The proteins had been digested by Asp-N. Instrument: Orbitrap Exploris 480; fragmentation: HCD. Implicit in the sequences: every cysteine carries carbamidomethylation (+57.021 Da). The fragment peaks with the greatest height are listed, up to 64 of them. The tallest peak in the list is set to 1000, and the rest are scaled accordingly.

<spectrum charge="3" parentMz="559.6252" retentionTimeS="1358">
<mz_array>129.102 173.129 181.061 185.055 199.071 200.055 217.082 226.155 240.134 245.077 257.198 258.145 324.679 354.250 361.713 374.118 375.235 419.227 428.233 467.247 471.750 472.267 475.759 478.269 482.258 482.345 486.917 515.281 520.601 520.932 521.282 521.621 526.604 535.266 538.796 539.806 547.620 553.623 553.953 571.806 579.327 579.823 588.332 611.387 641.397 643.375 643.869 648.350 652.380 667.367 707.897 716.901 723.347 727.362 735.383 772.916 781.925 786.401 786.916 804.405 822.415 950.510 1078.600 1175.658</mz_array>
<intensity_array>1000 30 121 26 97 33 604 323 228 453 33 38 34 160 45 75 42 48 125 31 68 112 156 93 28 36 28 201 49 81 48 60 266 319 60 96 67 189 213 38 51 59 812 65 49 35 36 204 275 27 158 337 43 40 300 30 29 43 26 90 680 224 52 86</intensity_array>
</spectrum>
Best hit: DEEKPKKSSLCRTV [99%]
Modifications: only the fixed ones
Chemical formula: C69H121N21O25S
Matched intensity: 74%
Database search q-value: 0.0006
Cleavage: one end was not made by the enzyme
Ion assignments:
ion	m/z
a2	217.082
KP internal	226.155
EK-H2O internal	240.134
b2	245.077
KK internal	257.198
EK internal	258.145
y5²⁺	324.679
KPK internal	354.250
b3	374.118
y3	375.235
b7-H2O²⁺	419.227
b7²⁺	428.233
y8-NH3²⁺	467.247
b8²⁺	471.750
y8²⁺	475.759
y12³⁺	478.269
KPKK internal	482.345
y13³⁺	521.282
y13³⁺ M+1	521.621
y4	535.266
y9²⁺	539.806
parent-H2O³⁺	553.623
parent-NH3³⁺	553.953
b10²⁺	571.806
y10-H2O²⁺	579.327
y10-NH3²⁺	579.823
y10²⁺	588.332
PKKSSL internal	641.397
y11-H2O²⁺	643.375
y11-NH3²⁺	643.869
y5	648.350
y11²⁺	652.380
y12-H2O²⁺	707.897
y12²⁺	716.901
b6	727.362
y6	735.383
y13-NH3²⁺	772.916
y7-H2O	804.405
y7	822.415
y8	950.510
y9	1078.600
y10	1175.658